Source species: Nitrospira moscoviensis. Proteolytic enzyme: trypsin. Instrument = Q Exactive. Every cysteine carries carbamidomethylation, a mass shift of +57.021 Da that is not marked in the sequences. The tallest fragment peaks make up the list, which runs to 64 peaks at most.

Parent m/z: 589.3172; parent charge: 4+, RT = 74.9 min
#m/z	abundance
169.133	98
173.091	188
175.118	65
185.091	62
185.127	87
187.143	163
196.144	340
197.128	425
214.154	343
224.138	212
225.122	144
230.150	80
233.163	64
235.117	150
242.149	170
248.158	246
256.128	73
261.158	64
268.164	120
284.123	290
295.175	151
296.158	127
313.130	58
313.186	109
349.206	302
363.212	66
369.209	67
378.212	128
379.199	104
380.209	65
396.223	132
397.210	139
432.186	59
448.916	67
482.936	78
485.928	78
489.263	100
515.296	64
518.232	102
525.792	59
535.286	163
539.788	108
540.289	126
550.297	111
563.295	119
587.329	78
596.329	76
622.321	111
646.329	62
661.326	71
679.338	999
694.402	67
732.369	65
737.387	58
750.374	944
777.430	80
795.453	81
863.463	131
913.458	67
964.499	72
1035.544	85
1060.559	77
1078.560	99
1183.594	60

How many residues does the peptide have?
Peptide length = 22 residues.

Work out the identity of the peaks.
248.158 y2 +TK
349.206 y3 +T
535.286 y4 +W
622.321 y5 +S
679.338 y6 +G
750.374 y7 +A
863.463 y8 +L
964.499 y9 +T
1035.544 y10 +A
242.149 b2 +QL
313.186 b3 +A
230.150 y2-H2O
661.326 y6-H2O
732.369 y7-H2O
224.138 b2-H2O
225.122 b2-NH3
295.175 b3-H2O
296.158 b3-NH3
396.223 b4-H2O
397.210 b4-NH3
550.297 b6-H2O
913.458 b9-H2O
737.387 b14-H2O++
214.154 a2
173.091 internal AT
185.127 internal LA
233.163 internal LF-CO
235.117 internal PH
256.128 internal TPG
261.158 internal LF
284.123 internal PGE
363.212 internal PHK
432.186 internal GSWT
518.232 internal PGEPH
646.329 internal PGEPHK
694.402 internal PHKLFA

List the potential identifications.
QLATPGEPHKLFATLAGSWTTK (confidence 99%)

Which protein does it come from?
DUF1579 domain-containing protein (NITMOv2_0449, A0A0K2G7H0), residues 42 to 63.

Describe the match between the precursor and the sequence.
The theoretical value, m/z 589.3180, yields a relative error of -1.4 ppm.

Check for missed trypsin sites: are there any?
The number of missed sites is 1: after K10.